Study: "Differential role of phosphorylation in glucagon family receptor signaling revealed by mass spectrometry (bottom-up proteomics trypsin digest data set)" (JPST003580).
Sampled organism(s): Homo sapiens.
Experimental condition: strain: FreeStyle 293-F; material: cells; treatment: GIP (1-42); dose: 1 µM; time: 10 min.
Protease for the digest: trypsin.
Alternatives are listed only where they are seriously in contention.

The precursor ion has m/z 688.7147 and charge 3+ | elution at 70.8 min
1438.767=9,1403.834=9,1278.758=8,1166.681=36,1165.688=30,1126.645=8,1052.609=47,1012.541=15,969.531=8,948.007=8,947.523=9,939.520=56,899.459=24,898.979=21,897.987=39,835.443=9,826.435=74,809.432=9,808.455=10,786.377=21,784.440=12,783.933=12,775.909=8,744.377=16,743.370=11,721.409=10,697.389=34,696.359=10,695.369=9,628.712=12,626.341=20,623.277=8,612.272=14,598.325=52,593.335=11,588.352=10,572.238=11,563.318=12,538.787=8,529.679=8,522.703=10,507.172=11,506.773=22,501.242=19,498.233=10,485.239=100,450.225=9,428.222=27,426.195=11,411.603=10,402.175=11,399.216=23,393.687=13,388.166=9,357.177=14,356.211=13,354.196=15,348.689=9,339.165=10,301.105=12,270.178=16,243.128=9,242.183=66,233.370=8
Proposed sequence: [+57.0215]-LVEVQC[+57.0215]LLLLEVLGGSHK (likely)
Measured neutral mass: 2063.122 Da
Annotation: y4 = 428.222, y5 = 485.239, y5²⁺ = 243.128, y6 = 598.325, y7 = 697.389, y8 = 826.435, y9 = 939.520, y10 = 1052.609, y11 = 1165.688, y12 = 1278.758, y14²⁺ = 783.933, y16²⁺ = 897.987, y17²⁺ = 947.523, b2 = 270.178, b3 = 399.216, b5 = 626.341, b6 = 786.377, b7 = 899.459, b8 = 1012.541, a2 = 242.183, internal EVQ-H2O = 339.165, internal EVQ = 357.177, internal QC[+57.0215]L = 402.175, internal VQC[+57.0215]L = 501.242, y14²⁺ iso1 = 784.440, y11 iso1 = 1166.681